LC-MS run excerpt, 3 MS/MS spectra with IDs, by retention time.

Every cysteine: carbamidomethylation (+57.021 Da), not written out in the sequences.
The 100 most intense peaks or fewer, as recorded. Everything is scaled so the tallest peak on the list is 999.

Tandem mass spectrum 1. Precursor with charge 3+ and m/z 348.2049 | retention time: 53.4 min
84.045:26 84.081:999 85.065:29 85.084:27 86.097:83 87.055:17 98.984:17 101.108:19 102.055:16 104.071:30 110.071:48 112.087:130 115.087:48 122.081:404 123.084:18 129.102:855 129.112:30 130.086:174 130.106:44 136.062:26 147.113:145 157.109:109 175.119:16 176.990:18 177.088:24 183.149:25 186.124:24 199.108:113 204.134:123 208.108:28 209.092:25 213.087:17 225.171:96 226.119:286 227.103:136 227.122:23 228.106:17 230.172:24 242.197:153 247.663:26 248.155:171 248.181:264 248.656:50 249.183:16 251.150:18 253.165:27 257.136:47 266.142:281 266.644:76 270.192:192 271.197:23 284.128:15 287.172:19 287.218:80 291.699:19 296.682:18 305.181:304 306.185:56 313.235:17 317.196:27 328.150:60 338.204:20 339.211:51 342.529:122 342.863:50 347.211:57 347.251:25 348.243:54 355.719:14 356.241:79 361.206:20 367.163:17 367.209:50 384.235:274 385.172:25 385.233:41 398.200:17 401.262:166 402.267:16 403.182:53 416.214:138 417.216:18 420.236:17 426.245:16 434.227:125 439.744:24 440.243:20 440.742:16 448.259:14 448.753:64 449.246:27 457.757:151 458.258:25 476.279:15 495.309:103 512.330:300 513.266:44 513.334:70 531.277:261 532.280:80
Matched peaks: [(147.113, "y(1)"), (204.134, "y(2)"), (305.181, "y(3)"), (434.227, "y(4)"), (531.277, "y(5)"), (266.142, "y(5) 2+"), (270.192, "b(2)"), (384.235, "b(3)"), (512.330, "b(4)"), (420.236, "b(7) 2+"), (448.753, "b(8) 2+"), (129.102, "y(1)-H2O"), (130.086, "y(1)-NH3"), (186.124, "y(2)-H2O"), (287.172, "y(3)-H2O"), (416.214, "y(4)-H2O"), (513.266, "y(5)-H2O"), (257.136, "y(5)-H2O 2+"), (253.165, "b(2)-NH3"), (367.209, "b(3)-NH3"), (247.663, "b(4)-H2O 2+"), (248.155, "b(4)-NH3 2+"), (296.682, "b(5)-NH3 2+"), (361.206, "b(6)-NH3 2+"), (439.744, "b(8)-H2O 2+"), (129.112, "a(1)"), (242.197, "a(2)"), (356.241, "a(3)"), (342.529, "prec-NH3 3+"), (199.108, "int. PE-CO"), (209.092, "int. PE-H2O"), (227.103, "int. PE"), (328.150, "int. PET"), (385.172, "int. PETG"), (84.045, "imm E-H2O"), (84.081, "imm K-NH3"), (86.097, "imm L/I"), (87.055, "imm N"), (101.108, "imm K"), (102.055, "imm E"), (112.087, "imm R-NH3"), (85.084, "imm K-NH3 isotope"), (130.106, "y(1)-H2O isotope"), (228.106, "int. PE isotope"), (248.656, "b(4)-NH3 2+ isotope"), (266.644, "y(5) 2+ isotope"), (271.197, "b(2) isotope"), (306.185, "y(3) isotope"), (342.863, "prec-NH3 3+ isotope"), (417.216, "y(4)-H2O isotope"), (440.243, "b(8)-H2O 2+ isotope"), (440.742, "b(8)-H2O 2+ 2nd isotope"), (513.334, "b(4) isotope"), (532.280, "y(5) isotope")]
Sequence: RLNKPETGK
Est. probability: 99%
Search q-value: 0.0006
Neutral mass: 1041.593 Da

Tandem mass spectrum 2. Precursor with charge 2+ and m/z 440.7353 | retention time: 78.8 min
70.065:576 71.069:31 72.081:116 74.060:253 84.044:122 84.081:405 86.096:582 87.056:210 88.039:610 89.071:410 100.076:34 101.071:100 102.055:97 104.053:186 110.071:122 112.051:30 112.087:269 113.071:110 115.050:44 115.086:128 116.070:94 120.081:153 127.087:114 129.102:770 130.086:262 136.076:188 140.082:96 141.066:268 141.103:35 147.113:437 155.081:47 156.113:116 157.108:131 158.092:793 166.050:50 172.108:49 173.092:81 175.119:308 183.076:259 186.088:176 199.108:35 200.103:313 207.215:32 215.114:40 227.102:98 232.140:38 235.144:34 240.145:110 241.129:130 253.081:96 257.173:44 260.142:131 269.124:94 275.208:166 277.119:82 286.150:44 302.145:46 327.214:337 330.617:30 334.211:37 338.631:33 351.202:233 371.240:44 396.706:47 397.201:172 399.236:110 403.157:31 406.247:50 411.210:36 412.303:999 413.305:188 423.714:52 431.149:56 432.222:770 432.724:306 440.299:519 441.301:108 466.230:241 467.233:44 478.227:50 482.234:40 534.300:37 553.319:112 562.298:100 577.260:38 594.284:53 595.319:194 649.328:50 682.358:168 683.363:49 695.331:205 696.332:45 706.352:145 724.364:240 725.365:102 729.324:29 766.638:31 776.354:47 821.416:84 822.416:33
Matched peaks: [(175.119, "y(1)"), (232.140, "y(2)"), (482.234, "y(4)"), (595.319, "y(5)"), (724.364, "y(6)"), (286.150, "b(2)"), (399.236, "b(3)"), (562.298, "b(4)"), (649.328, "b(5)"), (706.352, "b(6)"), (157.108, "y(1)-H2O"), (158.092, "y(1)-NH3"), (215.114, "y(2)-NH3"), (302.145, "y(3)-NH3"), (269.124, "b(2)-NH3"), (371.240, "a(3)"), (534.300, "a(4)"), (432.222, "prec-NH3 2+"), (84.044, "imm E-H2O"), (86.096, "imm L/I"), (102.055, "imm E"), (112.087, "imm R-NH3"), (136.076, "imm Y"), (432.724, "prec-NH3 2+ isotope"), (725.365, "y(6) isotope")]
Sequence: REIYSGR
Est. probability: 99%
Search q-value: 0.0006
Neutral mass: 879.456 Da

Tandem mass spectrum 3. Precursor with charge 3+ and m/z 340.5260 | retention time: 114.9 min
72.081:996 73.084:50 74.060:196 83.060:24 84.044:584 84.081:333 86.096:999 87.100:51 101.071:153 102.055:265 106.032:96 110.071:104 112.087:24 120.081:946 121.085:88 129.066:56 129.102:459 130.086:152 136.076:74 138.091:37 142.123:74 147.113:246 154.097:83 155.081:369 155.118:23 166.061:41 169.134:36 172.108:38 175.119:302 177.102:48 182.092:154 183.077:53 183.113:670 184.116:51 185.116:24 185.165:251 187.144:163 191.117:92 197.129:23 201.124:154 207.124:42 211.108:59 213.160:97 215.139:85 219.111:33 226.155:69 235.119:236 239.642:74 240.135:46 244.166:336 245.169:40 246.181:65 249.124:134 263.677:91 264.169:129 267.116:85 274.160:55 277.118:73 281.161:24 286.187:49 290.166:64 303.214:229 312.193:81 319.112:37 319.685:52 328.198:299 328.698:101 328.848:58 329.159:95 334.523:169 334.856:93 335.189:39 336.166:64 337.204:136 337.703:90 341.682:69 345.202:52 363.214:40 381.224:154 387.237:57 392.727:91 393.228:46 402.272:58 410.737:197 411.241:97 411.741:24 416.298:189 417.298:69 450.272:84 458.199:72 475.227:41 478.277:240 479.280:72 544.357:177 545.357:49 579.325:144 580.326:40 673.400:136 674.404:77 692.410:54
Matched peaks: [(175.119, "y(1)"), (303.214, "y(2)"), (416.298, "y(3)"), (544.357, "y(4)"), (673.400, "y(5)"), (337.204, "y(5) 2+"), (410.737, "y(6) 2+"), (274.160, "y(6) 3+"), (286.187, "y(2)-NH3"), (264.169, "y(4)-NH3 2+"), (328.198, "y(5)-H2O 2+"), (182.092, "b(2)-H2O"), (183.077, "b(2)-NH3"), (329.159, "b(3)-H2O"), (458.199, "b(4)-H2O"), (101.071, "a(1)"), (172.108, "a(2)"), (334.523, "prec-H2O 3+"), (84.044, "imm E-H2O"), (84.081, "imm K-NH3"), (86.096, "imm L/I"), (102.055, "imm E"), (112.087, "imm R-NH3"), (120.081, "imm F"), (87.100, "imm L/I isotope"), (121.085, "imm F isotope"), (328.698, "y(5)-H2O 2+ isotope"), (334.856, "prec-H2O 3+ isotope"), (335.189, "prec-H2O 3+ 2nd isotope"), (337.703, "y(5) 2+ isotope"), (411.241, "y(6) 2+ isotope"), (411.741, "y(6) 2+ 2nd isotope"), (417.298, "y(3) isotope"), (545.357, "y(4) isotope"), (674.404, "y(5) isotope")]
Sequence: QAFEQIKR
Est. probability: 99%
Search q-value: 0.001
Neutral mass: 1018.556 Da

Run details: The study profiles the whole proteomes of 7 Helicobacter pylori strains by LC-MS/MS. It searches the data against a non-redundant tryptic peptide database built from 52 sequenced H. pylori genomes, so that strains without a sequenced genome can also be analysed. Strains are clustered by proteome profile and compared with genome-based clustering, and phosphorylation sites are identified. The sample: organism: Helicobacter pylori. Digestion protease: trypsin.